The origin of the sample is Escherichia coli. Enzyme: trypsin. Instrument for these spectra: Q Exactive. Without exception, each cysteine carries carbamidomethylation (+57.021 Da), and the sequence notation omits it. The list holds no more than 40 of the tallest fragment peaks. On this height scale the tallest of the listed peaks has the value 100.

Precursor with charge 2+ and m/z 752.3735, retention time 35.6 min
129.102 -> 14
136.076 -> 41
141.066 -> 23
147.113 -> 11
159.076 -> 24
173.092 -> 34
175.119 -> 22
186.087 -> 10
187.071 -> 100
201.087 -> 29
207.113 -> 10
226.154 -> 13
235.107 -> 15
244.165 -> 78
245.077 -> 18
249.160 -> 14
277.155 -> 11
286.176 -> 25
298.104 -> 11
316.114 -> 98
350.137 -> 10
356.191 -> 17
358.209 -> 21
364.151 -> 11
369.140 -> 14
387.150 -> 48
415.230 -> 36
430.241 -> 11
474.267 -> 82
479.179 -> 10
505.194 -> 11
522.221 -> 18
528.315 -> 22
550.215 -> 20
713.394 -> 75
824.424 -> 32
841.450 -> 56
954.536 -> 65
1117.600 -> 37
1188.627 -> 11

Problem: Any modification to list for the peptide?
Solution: Yes; deamidation on N2.

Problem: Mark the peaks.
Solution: 147.113 [y1 +K], 244.165 [y2 +P], 358.209 [y3 +N], 415.230 [y4 +G], 528.315 [y5 +L], 713.394 [y7 +GQ], 841.450 [y8 +Q], 954.536 [y9 +L], 1117.600 [y10 +Y], 1188.627 [y11 +A], 187.071 [b2 +AN(deam)], 316.114 [b3 +E], 387.150 [b4 +A], 550.215 [b5 +Y], 129.102 [y1-H2O], 226.154 [y2-H2O], 824.424 [y8-NH3], 298.104 [b3-H2O], 369.140 [b4-H2O], 159.076 [a2], 522.221 [a5], 173.092 [int EA-CO], 186.087 [int QG], 201.087 [int EA], 207.113 [int AY-CO], 235.107 [int AY], 245.077 [int N(deam)E], 249.160 [int YL-CO], 277.155 [int YL], 356.191 [int GQLG], 364.151 [int EAY], 479.179 [int N(deam)EAY], 136.076 [immonium Y]

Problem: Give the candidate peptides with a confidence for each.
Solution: AN(deam)EAYLQGQLGNPK
Conf.: confident

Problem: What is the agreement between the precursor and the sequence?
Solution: Calculated m/z 752.3755 implies an error of -2.7 ppm.

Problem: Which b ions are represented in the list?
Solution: b2, b3, b4 and b5.

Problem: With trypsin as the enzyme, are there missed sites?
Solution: No, none.